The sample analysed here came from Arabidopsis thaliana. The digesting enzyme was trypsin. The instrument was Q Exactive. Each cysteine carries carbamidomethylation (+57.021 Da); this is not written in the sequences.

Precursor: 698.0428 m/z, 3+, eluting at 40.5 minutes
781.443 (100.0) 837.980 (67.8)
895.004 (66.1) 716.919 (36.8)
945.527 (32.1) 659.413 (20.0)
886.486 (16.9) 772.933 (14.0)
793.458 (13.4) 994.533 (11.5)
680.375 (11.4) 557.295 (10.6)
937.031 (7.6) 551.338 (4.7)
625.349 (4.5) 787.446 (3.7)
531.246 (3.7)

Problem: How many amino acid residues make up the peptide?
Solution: The peptide is 18 residues long.

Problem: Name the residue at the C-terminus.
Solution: Arginine [R].

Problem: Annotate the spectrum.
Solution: {"y4": 551.338, "y5": 680.375, "y6": 793.458, "y11²⁺": 659.413, "y12²⁺": 716.919, "y13²⁺": 781.443, "y14²⁺": 837.980, "y15²⁺": 895.004, "y16²⁺": 945.527, "b5": 531.246, "y13-NH3²⁺": 772.933, "y15-NH3²⁺": 886.486}

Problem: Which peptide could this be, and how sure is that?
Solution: DSTNLEDAARLLLETKFR (confidence 0.99)

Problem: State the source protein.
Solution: CBS domain-containing protein CBSX2, chloroplastic (CBSX2, Q9C5D0), residues 186 to 203; it is shared, with other genes numbering 2.